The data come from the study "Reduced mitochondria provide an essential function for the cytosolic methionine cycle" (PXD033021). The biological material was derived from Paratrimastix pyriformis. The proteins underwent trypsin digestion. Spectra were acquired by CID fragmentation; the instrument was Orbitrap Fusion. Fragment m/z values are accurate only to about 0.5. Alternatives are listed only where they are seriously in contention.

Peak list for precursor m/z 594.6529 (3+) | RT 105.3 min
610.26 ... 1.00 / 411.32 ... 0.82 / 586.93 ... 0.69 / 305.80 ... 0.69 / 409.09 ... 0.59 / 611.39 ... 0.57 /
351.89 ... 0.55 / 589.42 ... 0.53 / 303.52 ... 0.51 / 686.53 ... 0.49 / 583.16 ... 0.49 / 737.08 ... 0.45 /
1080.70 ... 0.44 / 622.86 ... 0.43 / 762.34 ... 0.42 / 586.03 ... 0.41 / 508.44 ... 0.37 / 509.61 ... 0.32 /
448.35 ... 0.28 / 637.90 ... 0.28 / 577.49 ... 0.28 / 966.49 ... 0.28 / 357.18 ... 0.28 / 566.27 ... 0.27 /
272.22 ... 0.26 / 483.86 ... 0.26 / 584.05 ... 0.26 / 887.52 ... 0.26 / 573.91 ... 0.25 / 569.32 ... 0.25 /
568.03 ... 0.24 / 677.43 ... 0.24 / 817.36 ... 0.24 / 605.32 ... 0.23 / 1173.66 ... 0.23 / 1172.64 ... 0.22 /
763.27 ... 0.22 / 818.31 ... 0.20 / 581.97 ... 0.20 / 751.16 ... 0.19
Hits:
1. PISLPPPPDEEPQLPR | 90%
Elemental formula: C81H128N20O25; Precursor error: +0.5 ppm; Intensity explained: 43%; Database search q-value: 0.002; From protein: Uncharacterized protein (PAPYR_11845, A0ABQ8U5D1); Organism: Paratrimastix pyriformis; Observed mass: 1780.937 Da
Fragment ions:
m/z 610.26: y5
m/z 411.32: b4
m/z 586.93: b11²⁺
m/z 305.80: y5²⁺
m/z 589.42: y10²⁺
m/z 686.53: y12²⁺
m/z 1080.70: y9
m/z 508.44: b5
m/z 637.90: y11²⁺
m/z 966.49: y8-NH3
m/z 272.22: y2
m/z 677.43: y12-H2O²⁺
m/z 605.32: b6
m/z 1172.64: b11